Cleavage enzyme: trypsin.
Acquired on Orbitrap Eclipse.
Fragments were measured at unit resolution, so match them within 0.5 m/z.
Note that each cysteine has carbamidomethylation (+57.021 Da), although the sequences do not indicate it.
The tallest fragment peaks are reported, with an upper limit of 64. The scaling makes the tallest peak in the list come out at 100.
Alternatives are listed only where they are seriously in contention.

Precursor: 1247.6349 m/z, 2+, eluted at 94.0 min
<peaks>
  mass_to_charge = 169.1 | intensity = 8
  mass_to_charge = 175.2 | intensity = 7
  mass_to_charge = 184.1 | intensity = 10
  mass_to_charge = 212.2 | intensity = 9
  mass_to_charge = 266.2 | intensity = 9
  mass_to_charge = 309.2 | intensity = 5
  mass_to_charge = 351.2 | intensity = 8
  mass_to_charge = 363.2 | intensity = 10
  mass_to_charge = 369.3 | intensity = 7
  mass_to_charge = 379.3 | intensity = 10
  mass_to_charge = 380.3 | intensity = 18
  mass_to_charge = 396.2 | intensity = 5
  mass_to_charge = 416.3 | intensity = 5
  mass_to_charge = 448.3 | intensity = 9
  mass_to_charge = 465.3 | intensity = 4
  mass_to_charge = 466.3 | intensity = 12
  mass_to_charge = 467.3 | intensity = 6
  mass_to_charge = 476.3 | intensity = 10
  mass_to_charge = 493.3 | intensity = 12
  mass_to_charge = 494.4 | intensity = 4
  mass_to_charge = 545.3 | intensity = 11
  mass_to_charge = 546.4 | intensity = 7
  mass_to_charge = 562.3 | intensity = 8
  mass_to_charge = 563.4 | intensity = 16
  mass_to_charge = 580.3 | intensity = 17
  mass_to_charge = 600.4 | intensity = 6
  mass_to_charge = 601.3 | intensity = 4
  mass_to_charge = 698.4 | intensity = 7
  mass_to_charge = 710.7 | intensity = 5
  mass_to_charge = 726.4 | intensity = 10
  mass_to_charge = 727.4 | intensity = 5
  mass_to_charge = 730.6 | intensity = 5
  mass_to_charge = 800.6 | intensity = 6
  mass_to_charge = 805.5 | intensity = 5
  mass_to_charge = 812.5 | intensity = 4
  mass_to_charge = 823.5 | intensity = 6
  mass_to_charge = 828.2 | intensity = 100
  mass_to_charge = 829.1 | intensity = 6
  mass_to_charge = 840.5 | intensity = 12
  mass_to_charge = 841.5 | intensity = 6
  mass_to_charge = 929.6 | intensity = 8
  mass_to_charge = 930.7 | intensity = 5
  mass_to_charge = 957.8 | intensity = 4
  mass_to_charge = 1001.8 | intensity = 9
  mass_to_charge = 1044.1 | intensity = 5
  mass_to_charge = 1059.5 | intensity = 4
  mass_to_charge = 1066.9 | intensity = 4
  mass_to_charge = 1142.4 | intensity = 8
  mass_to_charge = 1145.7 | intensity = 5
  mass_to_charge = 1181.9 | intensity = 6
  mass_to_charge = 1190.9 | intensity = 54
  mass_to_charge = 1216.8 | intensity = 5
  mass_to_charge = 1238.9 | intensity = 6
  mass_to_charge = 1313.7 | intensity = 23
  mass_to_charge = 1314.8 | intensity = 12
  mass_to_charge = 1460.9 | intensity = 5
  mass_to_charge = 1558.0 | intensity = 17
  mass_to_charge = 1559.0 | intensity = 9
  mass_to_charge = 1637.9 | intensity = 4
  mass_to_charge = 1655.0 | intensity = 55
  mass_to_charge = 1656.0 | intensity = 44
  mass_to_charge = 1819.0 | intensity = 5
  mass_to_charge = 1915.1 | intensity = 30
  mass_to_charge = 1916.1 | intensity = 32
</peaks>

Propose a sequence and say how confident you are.
NPPALSPYPPFPASEEAEAILQR
How sure: near certain, 99%

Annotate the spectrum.
y15++ 828.2; y15 1655.0; y22++ 1190.9; y15 M+1 1656.0; y17 M+1 1916.1; y17 1915.1; y12 1313.7; b4 380.3; b6 580.3; y14 1558.0; b6-NH3 563.4; b5 493.3; b8 840.5; y12 M+1 1314.8; b4-NH3 363.2; b5-NH3 476.3; a2 184.1; y14 M+1 1559.0; b2 212.2; y18++ 1001.8; y21++ 1142.4; y8 929.6; b6-H2O 562.3; y1 175.2; prec-H2O++ 1238.9; y5 600.4; y7 800.6; b8 M+1 841.5; b8-NH3 823.5; y3 416.3; y8 M+1 930.7; b3 309.2; y10 1145.7; y11 1216.8; y13 1460.9; b5 M+1 494.4; a8 812.5; y15-NH3 1637.9; a5 465.3